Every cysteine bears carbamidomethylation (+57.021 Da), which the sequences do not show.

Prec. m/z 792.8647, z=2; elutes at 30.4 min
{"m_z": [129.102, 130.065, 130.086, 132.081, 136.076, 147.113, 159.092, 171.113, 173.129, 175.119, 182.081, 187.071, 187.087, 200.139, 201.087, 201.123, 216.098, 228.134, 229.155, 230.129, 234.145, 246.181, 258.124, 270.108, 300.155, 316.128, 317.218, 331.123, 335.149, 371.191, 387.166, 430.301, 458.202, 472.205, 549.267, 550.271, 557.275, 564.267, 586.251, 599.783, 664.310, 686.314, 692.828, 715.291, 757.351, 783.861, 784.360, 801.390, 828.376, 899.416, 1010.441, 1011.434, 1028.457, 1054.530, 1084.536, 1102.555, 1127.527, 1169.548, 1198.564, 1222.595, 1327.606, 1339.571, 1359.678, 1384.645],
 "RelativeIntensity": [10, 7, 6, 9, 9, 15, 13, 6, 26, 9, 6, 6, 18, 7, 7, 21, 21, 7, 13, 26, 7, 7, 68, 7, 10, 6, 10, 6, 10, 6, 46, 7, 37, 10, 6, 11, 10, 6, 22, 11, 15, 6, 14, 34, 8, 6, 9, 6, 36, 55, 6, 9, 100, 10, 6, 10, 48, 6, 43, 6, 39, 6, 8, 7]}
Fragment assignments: 159.092 = imm. W; 171.113 = AV internal; 175.119 = y(1); 201.087 = EA internal; 230.129 = a(2); 258.124 = b(2); 300.155 = EAV internal; 316.128 = WE internal; 335.149 = y(2); 371.191 = AVEA internal; 387.166 = b(3); 458.202 = b(4); 472.205 = y(3); 557.275 = b(5); 564.267 = y(9)²⁺; 586.251 = y(4); 599.783 = y(10)²⁺; 664.310 = y(11)²⁺; 686.314 = b(6); 715.291 = y(5); 757.351 = b(7); 783.861 = p-H2O²⁺; 784.360 = p-H2O²⁺ iso1; 828.376 = y(6); 899.416 = y(7); 1010.441 = y(8)-H2O; 1011.434 = y(8)-NH3; 1028.457 = y(8); 1127.527 = y(9); 1198.564 = y(10); 1327.606 = y(11)
Peptide candidates:
* AWEAVEALENHCR (confidence 99%)
PTMs: only the fixed ones
Chemical formula: C67H101N21O22S
Protein match: Mannosyl-oligosaccharide 1,2-alpha-mannosidase IA (MAN1A1, P33908)
Precursor neutral mass: 1583.715 Da

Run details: Biological source: Homo sapiens. Conditions of this sample: run type: fraction series; strain: Hep3B; material: cells; health: hepatocellular carcinoma; method: Q Exactive, data-dependent LC-MS/MS; fraction: fraction 2. Frag. method: HCD.